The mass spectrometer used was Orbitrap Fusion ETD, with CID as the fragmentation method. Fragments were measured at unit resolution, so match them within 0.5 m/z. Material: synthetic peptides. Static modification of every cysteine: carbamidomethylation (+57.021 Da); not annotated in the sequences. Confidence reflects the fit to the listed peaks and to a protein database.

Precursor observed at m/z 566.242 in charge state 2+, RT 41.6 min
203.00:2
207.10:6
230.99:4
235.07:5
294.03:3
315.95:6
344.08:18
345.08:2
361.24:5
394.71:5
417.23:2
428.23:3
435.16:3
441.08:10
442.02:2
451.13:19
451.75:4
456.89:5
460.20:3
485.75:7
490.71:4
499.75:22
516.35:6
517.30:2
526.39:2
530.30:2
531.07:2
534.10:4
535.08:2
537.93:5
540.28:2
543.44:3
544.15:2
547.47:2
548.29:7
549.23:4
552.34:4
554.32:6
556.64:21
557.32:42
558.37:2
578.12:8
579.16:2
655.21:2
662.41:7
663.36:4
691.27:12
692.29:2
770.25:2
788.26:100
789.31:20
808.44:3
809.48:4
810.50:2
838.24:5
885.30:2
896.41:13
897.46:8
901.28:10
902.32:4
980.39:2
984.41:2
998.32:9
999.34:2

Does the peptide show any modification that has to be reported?
No, none to report.

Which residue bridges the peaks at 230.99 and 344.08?
The spacing comes out at 113.09. That corresponds to leucine or isoleucine (L/I), residue mass 113.08.

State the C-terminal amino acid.
Aspartate (D)

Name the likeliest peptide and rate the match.
#1 DDLPIHFCD - 99%

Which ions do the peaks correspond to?
203.00: a2 | 230.99: b2 | 294.03: y2 | 344.08: b3 | 394.71: y6 2+ | 441.08: y3 or b4 | 451.13: y7 2+ | 499.75: b8 2+ or y8-H2O 2+ | 554.32: b5 | 557.32: p-H2O 2+ | 578.12: y4 | 579.16: y4 M+1 | 691.27: b6 or y5 | 770.25: y6-H2O | 788.26: y6 | 789.31: y6 M+1 | 901.28: y7 | 902.32: y7 M+1 | 980.39: b8-H2O | 998.32: b8 | 999.34: b8 M+1

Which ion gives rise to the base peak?
m/z 788.26 represents y6, namely the last 6 residues (PIHFCD), charge 1+.

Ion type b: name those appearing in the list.
b2, b3, b5 and b8.

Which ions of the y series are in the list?
y2, y4, y6 and y7.

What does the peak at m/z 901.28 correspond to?
m/z 901.28 is assigned as y7, that is, the last 7 residues (LPIHFCD), charge 1+.